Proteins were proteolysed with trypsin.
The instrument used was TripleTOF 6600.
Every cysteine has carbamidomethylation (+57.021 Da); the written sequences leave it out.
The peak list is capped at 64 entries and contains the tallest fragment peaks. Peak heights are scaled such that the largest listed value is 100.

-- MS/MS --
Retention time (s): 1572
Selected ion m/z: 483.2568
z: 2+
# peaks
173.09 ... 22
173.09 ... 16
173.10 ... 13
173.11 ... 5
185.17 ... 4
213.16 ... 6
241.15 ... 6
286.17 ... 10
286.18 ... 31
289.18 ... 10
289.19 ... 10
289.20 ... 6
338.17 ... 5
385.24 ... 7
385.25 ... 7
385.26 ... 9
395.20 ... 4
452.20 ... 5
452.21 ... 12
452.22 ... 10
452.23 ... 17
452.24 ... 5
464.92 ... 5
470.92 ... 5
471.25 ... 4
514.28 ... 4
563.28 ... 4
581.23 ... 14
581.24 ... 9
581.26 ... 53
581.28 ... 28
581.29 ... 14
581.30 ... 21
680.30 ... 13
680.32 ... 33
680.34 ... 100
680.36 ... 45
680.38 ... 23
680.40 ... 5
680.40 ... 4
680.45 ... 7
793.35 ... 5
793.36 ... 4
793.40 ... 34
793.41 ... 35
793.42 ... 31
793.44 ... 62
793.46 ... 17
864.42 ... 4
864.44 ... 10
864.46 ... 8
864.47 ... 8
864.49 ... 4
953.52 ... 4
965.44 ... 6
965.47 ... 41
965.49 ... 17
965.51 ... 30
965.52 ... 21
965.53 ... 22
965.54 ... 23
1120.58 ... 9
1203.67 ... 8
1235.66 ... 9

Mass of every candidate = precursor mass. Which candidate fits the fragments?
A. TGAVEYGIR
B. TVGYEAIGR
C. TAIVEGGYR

Answer: C
Match counts for b and y ions: 1 for A, 1 for B and 10 for C.

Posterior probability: 99%
Assigned peaks: 395.20 -> y3, 452.23 -> y4, 581.26 -> y5, 680.34 -> y6, 793.42 -> y7, 864.46 -> y8, 173.09 -> b2, 286.17 -> b3, 385.24 -> b4, 514.28 -> b5, 965.51 -> p